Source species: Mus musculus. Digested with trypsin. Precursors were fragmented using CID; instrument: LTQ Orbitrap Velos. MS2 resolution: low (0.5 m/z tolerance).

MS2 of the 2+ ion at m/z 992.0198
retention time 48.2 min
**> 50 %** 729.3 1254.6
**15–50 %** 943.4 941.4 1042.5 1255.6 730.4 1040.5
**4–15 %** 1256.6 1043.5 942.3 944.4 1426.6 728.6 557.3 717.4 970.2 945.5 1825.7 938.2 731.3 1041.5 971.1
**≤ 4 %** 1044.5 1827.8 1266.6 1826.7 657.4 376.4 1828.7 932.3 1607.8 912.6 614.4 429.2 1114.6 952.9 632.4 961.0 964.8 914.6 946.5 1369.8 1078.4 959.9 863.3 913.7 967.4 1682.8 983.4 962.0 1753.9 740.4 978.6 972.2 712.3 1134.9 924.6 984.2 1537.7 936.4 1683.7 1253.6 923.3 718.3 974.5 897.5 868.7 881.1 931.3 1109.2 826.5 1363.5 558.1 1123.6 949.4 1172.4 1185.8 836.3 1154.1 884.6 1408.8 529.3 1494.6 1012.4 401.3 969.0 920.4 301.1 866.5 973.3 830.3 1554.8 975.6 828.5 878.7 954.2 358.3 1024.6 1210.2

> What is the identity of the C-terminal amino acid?
Lysine, i.e. K.

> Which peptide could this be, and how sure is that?
(+229.16)-AGAQGDPDVPEC(+125.05)LK(+229.16)
Confidence: 99%

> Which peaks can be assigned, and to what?
729.3 b6, 1254.6 y8, 943.4 y5, 941.4 b8, 1042.5 y6, 1255.6 y8 isotope, 730.4 b6 isotope, 1040.5 b9, 1043.5 y6 isotope, 942.3 b8 isotope, 944.4 y5 isotope, 1426.6 y10, 557.3 b4, 717.4 y3, 1041.5 b9 isotope, 1266.6 b11, 376.4 y1, 614.4 b5, 429.2 b3, 1369.8 y9, 1682.8 y13, 1683.7 y13 isotope, 718.3 y3 isotope, 558.1 b4 isotope

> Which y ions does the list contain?
y1, y3, y5, y6, y8, y9, y10 and y13.

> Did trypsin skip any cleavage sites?
No missed sites.